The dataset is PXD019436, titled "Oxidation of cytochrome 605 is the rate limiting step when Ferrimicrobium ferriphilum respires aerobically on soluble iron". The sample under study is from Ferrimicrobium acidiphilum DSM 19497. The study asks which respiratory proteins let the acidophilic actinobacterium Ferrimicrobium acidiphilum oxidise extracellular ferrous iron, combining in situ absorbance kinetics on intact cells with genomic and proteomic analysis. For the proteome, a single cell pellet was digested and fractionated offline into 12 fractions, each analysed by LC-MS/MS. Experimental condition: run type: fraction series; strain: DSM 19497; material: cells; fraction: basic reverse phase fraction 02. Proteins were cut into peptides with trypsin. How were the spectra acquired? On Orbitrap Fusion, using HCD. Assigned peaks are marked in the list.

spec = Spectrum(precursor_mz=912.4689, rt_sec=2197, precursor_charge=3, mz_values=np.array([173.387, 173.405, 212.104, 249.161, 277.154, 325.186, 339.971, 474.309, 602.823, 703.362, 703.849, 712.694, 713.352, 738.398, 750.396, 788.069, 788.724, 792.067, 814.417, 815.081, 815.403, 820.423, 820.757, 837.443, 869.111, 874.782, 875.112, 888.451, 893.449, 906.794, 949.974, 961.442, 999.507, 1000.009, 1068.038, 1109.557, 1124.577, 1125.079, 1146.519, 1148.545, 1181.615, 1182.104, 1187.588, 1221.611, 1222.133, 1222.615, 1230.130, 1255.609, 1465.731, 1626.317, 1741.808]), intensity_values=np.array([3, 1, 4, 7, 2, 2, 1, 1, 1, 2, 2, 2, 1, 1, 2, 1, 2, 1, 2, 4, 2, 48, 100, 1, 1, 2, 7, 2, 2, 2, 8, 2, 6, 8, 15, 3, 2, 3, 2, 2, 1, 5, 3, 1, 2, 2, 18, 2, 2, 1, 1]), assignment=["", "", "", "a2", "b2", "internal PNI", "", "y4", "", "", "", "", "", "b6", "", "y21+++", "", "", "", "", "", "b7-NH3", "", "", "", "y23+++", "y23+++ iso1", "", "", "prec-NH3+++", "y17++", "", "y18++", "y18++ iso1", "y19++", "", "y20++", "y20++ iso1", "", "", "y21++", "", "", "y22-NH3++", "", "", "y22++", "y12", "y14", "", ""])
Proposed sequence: LYPNIHVNYRPISGSGSNYESVLR (prob. 90%)
Mods: none
Formula: C122H187N35O37
Cleavages seen: 10 of 23
Protein: Multiple sugar-binding protein (msmE, A0A0D8FU92)
Residues: 28-51